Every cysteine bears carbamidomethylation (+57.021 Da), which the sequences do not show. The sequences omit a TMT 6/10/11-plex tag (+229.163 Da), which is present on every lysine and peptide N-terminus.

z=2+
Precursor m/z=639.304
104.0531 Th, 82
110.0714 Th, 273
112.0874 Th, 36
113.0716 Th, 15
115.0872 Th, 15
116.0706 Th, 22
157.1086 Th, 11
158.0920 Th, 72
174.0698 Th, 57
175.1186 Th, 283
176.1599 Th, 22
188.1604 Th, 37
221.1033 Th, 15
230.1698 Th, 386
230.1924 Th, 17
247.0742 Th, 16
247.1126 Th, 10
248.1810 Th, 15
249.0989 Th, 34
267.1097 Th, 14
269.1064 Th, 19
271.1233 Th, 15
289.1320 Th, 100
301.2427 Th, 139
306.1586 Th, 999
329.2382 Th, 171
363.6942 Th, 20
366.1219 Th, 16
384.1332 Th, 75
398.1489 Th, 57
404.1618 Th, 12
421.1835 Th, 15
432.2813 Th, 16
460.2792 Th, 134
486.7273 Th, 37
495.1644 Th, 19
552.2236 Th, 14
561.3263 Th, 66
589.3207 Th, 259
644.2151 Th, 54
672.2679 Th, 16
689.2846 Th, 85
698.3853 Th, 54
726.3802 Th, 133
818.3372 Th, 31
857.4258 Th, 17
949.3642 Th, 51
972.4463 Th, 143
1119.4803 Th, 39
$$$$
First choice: VMEHMDMR
Probability: 0.99
Mods: only the fixed ones; Matched intensity: 90%; Bond coverage: 7 of 7; Protein match: Ketosamine-3-kinase (FN3KRP, Q9HA64); Residues: 87-94; Taxon: Homo sapiens; Peptide ends: one end was not made by the enzyme
Fragment ions:
104.0531 imm M
110.0714 imm H
112.0874 imm R-17
157.1086 y1-18
158.0920 y1-17
175.1186 y1
230.1698 cleaved tag
247.0742 internal MD
249.0989 internal EH-18
267.1097 internal EH
269.1064 internal HM
289.1320 y2-17
301.2427 a1
306.1586 y2
329.2382 b1
363.6942 b4^2+
384.1332 internal HMD
398.1489 internal MEH
404.1618 y3-17
421.1835 y3
432.2813 a2
460.2792 b2
486.7273 b6^2+
552.2236 y4
561.3263 a3
589.3207 b3
689.2846 y5
698.3853 a4
726.3802 b4
857.4258 b5
949.3642 y7
972.4463 b6

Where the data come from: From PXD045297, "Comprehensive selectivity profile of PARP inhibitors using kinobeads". In terms of species, the sample is from Homo sapiens. Conditions of this sample: material: lysate mix of HEK293, K-562, HepG2 cells and placenta; method: kinobeads pull-down, TMT labelled. Cleavage enzyme: trypsin.